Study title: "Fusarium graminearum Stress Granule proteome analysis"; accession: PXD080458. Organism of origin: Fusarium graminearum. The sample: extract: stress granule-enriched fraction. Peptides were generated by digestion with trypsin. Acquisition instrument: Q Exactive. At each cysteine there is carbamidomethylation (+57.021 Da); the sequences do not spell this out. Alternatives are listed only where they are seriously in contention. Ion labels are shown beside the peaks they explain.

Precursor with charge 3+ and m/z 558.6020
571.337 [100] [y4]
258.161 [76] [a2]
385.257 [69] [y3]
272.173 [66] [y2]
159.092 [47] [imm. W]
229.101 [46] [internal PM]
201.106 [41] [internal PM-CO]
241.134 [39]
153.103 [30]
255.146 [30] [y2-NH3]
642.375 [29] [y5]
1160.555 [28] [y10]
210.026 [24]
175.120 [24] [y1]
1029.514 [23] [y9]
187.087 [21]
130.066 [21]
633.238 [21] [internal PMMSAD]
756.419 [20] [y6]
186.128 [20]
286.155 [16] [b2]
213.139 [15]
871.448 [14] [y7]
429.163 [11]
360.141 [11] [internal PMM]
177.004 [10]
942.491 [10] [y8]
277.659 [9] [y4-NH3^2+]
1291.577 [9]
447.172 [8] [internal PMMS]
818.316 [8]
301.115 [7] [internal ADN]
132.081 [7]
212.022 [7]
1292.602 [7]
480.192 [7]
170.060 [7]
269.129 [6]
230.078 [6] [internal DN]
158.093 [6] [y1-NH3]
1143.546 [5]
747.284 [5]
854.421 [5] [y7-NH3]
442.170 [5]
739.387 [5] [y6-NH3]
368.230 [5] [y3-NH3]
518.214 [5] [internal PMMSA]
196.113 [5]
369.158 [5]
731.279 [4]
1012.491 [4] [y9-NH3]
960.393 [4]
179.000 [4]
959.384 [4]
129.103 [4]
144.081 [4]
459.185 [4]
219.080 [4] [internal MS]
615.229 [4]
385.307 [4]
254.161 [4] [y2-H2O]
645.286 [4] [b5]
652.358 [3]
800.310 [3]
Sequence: WVPMMSADNAWLPR
Posterior probability: 0.99
Molecular formula: C76H112N20O19S2; Precursor mass error: -0.7 ppm; Matched intensity: 70%; Backbone bonds with an ion: 11 of 13; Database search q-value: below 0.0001; Species: Gibberella zeae; Observed mass: 1672.784 Da; Residues whose order the peaks leave open: W1-V2, P3-M4